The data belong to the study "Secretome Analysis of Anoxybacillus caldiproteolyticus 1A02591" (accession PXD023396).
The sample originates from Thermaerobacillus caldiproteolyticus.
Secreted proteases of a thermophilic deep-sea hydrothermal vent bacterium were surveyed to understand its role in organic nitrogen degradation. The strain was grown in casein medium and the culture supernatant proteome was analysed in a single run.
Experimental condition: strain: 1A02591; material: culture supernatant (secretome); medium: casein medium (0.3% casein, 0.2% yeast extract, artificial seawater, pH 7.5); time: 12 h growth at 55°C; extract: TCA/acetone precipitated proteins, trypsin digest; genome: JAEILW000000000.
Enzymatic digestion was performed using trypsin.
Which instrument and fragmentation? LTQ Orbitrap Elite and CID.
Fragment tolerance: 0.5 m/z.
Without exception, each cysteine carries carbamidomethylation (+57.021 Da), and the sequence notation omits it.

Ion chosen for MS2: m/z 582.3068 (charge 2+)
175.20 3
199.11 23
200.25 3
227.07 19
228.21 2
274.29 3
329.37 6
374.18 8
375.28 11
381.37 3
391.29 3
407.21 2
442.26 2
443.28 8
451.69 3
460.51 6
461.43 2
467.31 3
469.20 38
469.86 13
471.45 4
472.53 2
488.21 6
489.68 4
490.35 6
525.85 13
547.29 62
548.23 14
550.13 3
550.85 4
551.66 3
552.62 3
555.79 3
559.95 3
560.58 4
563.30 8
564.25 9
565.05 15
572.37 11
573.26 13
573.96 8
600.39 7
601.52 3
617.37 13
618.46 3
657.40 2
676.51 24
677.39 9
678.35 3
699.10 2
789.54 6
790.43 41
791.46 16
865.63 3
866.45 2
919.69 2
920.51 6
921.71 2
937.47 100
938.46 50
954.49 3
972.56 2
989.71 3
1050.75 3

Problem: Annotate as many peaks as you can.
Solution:
mz,ion
175.20,y1
199.11,a2
227.07,b2
374.18,b3
375.28,y3
469.20,y8^2+
471.45,b4-NH3
490.35,y4
525.85,y9^2+
547.29,y5
548.23,y5 isotope
573.26,p-H2O^2+
600.39,b5-NH3
601.52,b5-NH3 isotope
617.37,b5
618.46,b5 isotope
657.40,b6-NH3
676.51,y6
677.39,y6 isotope
789.54,b7
790.43,y7
791.46,y7 isotope
920.51,y8-NH3
921.71,y8-NH3 isotope
937.47,y8
938.46,y8 isotope
972.56,b9-NH3

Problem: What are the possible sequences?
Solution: {"LLFNEGDTVR": "99%"}

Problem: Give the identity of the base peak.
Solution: m/z 937.47 represents y8, namely the last 8 residues (FNEGDTVR), charge 1+.